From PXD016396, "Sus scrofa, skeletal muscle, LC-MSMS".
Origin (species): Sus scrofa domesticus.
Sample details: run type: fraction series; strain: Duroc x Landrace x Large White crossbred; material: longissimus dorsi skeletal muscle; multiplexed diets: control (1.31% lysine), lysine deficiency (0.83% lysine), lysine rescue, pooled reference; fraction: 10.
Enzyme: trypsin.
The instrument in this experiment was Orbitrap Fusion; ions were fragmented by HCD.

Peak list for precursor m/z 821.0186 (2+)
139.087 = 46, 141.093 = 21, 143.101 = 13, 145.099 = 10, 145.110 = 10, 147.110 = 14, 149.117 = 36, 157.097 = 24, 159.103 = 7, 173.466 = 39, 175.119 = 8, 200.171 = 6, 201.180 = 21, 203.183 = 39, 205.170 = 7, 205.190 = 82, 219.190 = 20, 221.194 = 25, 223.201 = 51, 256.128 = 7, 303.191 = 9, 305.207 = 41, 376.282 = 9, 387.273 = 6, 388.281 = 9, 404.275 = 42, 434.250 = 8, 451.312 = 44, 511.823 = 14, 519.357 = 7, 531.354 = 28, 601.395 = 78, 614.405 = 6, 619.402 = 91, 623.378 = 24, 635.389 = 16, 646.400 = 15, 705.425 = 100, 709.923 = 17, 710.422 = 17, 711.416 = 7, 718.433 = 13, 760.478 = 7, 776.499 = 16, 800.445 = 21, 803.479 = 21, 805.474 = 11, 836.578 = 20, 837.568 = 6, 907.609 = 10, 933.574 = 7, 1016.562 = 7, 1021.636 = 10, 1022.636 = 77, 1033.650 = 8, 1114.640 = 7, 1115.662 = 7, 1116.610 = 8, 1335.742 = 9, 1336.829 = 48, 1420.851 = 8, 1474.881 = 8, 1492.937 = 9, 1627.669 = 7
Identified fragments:
619.402: y3
601.395: y3-H2O
1022.636: b4
451.312: y1
404.275: b1
836.578: b2
511.823: b4++
805.474: y5
907.609: b3
376.282: a1
Ranking:
1) [+304.2054]-VK[+304.2054]ADPAK[+304.2054] - very likely
Monoisotopic mass: 1640.0389 Da | Error: -9.9 ppm | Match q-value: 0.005 | Observed mass: 1640.023 Da